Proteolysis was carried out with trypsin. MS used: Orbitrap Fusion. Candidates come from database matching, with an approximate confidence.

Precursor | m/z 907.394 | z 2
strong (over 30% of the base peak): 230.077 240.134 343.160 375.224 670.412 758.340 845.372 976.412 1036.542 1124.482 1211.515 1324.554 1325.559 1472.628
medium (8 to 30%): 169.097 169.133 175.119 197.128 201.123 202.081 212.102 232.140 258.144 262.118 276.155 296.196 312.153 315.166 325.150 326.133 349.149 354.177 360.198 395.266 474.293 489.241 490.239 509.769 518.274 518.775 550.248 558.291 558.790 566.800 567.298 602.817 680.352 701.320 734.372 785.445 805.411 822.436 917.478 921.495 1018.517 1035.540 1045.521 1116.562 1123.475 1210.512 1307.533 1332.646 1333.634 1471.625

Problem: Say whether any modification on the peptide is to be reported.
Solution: Negative.

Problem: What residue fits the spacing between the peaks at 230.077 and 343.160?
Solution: A residue mass of 113.084, that of leucine or isoleucine (L/I), matches the observed gap of 113.083.

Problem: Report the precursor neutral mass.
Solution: 1812.773 Da; that is (m/z − 1.00728) times 2.

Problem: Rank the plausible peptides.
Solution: NDLFNSFMSGPDEQGR, firm, 99%

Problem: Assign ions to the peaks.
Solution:
175.119 y1
202.081 a2
230.077 b2
232.140 y2
262.118 int(FN)
315.166 a3
325.150 b3-H2O
326.133 b3-NH3
343.160 b3
349.149 int(FNS)
360.198 y3
489.241 y4
701.320 y6
758.340 y7
845.372 y8
976.412 y9
1123.475 y10
1124.482 y10 13C
1210.512 b11
1211.515 b11 13C
1307.533 b12-H2O
1324.554 y12
1325.559 y12 13C
1471.625 y13

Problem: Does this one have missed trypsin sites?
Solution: No missed sites.

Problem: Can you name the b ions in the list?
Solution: b2, b3 and b11.

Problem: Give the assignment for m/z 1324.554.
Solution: The peak at m/z 1324.554 is assigned to y12, which represents the last 12 residues (NSFMSGPDEQGR), charge 1+.

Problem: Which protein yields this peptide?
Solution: Tryptophan synthase beta chain (trpB, Q5LV94, Ruegeria pomeroyi), residues 3 to 18.